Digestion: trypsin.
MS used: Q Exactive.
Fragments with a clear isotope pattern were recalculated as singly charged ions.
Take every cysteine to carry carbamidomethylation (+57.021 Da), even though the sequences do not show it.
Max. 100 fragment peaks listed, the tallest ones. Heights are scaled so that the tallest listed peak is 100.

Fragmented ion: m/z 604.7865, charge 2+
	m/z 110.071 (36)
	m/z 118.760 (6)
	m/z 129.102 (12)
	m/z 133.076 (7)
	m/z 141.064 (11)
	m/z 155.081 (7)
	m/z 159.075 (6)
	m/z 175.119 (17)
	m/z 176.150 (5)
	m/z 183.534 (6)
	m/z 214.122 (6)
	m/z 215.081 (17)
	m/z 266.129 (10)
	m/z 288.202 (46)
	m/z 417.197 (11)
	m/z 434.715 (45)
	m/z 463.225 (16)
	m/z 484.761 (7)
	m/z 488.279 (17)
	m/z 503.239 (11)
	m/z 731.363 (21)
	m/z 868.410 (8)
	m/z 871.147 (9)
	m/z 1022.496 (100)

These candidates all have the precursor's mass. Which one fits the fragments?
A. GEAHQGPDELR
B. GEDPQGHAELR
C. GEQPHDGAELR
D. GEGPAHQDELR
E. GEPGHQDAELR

E fits best. Ion matches (b and y): 3 for A, 4 for B, 4 for C, 5 for D and 7 for E.

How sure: firm
Ion assignments: y1 = 175.119; y2 = 288.202; y4 = 488.279; y6 = 731.363; y7 2+ = 434.715; y8 2+ = 463.225; y9 = 1022.496; y9-NH3 2+ = 503.239; a2 = 159.075; int(PG) = 155.081; imm. H = 110.071